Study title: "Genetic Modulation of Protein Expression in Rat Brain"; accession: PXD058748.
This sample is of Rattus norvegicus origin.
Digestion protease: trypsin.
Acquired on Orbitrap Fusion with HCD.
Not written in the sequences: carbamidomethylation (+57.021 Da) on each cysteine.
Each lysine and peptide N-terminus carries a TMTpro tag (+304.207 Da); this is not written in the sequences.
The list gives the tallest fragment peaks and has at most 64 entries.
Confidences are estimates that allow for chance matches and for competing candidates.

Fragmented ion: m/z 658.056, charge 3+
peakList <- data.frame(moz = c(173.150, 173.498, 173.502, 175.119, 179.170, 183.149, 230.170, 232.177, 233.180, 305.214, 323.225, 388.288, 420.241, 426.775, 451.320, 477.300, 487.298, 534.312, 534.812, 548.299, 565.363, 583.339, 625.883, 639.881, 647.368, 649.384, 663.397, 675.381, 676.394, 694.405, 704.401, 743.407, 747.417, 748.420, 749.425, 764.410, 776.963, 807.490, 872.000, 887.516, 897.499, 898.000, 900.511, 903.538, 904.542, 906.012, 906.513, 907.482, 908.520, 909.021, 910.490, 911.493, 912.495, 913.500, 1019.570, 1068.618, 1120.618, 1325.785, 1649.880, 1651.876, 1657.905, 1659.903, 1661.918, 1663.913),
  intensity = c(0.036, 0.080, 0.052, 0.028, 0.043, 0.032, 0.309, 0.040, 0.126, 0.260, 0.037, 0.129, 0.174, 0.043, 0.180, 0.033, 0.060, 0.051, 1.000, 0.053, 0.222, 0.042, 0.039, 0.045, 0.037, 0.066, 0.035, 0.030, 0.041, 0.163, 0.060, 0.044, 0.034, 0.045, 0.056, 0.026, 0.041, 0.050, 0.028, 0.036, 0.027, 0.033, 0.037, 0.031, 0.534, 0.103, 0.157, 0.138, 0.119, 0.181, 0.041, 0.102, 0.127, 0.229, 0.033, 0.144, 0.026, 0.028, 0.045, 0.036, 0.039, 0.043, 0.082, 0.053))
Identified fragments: y1 +K = 451.320, y2 +N = 565.363, y3 +E = 694.405, y4 +L = 807.490, y5 +P = 904.542, y6 +D = 1019.570, y7 +T = 1120.618, y8^2+ +K = 776.963, b1 +D = 420.241, b2^2+ +K = 426.775, b3^2+ +T = 477.300, b4 +D = 1068.618, b4^2+ = 534.812, b5^2+ +P = 583.339, b6^2+ +L = 639.881, b7^2+ +E = 704.401, y3-18 = 676.394, y5-17 = 887.516, int KTD = 649.384, intact tag = 305.214
Top candidate: DKTDPLENK
Est. probability: 0.99
Competing matches: none
Modifications: only the fixed ones
Formula: C68[13C]21H149N15[15N]6O27
Calculated monoisotopic mass: 1971.1458 Da
Matched intensity: 51%
Bond coverage: 8 of 8
From protein: Calcium/calmodulin-dependent protein kinase type IV (Camk4, P13234)
Position in protein: 363-371
Taxon: Rattus norvegicus
Neutral mass: 1971.146 Da
Stretches of unproven order: none